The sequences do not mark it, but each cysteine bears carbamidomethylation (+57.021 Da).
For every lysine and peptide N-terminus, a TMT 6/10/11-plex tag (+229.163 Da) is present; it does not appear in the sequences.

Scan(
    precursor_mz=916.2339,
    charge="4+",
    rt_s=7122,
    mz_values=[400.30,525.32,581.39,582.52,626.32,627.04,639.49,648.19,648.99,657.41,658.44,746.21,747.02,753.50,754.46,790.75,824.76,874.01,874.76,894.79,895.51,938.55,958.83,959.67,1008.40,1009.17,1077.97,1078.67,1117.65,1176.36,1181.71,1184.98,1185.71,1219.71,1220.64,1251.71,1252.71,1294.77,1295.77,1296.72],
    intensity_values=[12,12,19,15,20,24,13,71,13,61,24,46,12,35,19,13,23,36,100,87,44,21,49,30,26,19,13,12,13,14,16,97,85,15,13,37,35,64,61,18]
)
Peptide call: QTPTPPTTQLPQQVQPSLPAAPSADQPQQQPR (fairly confident, 90%)
Chemical formula: C156[13C]4H258N45[15N]O52
Share of listed intensity explained: 54%
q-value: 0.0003
Measured neutral mass: 3660.906 Da
Order taken from the database: Q1-T4, P5-Q9, P11-Q13, P16-L18, P19-A21, P22-Q26, P27-Q29, Q30-R32
What each peak is: {"400.30": "y3", "753.50": "y6", "1251.71": "y11", "626.32": "y11^2+", "746.21": "y14^2+", "894.79": "y17^2+", "958.83": "y18^2+", "1008.40": "y19^2+", "1184.98": "y22^2+", "657.41": "b4", "1181.71": "b9", "1294.77": "b10", "874.01": "b14^2+", "639.49": "b4-H2O or y5-NH3", "658.44": "b4 M+1", "1252.71": "y11 M+1", "1295.77": "b10 M+1"}

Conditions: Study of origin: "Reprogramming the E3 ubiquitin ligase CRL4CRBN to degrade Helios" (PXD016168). Organism of origin: Homo sapiens. Cleavage enzyme: trypsin. Mass spectrometer Orbitrap Fusion Lumos, fragmentation CID. Expect fragment mass errors of up to 0.5 m/z.